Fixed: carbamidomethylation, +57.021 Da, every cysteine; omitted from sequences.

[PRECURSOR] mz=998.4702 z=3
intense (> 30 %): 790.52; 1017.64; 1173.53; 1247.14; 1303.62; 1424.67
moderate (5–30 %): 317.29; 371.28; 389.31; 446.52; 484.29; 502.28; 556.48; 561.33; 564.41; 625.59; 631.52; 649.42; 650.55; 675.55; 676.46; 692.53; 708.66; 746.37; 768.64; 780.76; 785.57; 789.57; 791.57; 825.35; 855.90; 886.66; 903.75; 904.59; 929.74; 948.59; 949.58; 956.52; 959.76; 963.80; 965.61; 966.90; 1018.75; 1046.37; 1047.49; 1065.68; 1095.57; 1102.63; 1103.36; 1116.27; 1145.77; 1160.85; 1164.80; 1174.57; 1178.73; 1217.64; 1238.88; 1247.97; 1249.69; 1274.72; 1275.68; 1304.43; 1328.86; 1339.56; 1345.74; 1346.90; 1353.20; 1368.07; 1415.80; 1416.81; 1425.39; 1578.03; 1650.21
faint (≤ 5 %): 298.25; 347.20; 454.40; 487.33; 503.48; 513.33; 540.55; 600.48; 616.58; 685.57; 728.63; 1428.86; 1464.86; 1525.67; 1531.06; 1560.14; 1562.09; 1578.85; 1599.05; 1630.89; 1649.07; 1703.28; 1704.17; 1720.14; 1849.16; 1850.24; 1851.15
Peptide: [Acetyl]-SCVLFNCAALASQIAAEQNLDNDEGLK, probability 75%
Annotated peaks:
y3	317.29
b3-H2O	371.28
b3	389.31
y4	446.52
b4-H2O	484.29
b4	502.28
y5	561.33
b5-H2O	631.52
b5	649.42
b5 13C	650.55
y6	675.55
b6-NH3	746.37
b14-H2O++	780.76
b14++	789.57
y7	790.52
y7 13C	791.57
b15++	825.35
y9	1017.64
y9 13C	1018.75
b19++	1046.37
b9	1065.68
b20++	1102.63
y21++	1116.27
y10	1145.77
y22++	1173.53
b10	1178.73
b11	1249.69
y11	1274.72
y11 13C	1275.68
y24++	1303.62
b24++	1339.56
y12	1345.74
y12 13C	1346.90
y13	1416.81
b13	1464.86
b14	1578.03
b14 13C	1578.85
b15-H2O	1630.89
b15	1649.07

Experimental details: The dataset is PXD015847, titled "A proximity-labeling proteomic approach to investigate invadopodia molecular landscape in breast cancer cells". Species: Homo sapiens. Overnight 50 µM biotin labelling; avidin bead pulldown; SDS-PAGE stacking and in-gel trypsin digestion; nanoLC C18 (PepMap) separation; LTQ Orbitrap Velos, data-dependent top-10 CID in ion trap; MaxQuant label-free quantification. Experimental condition: strain: MDA-MB-231; material: cells; extract: avidin pulldown of biotinylated proteins. enzyme=trypsin. MS instrument: LTQ Orbitrap Velos. Fragment tolerance: 0.5 m/z.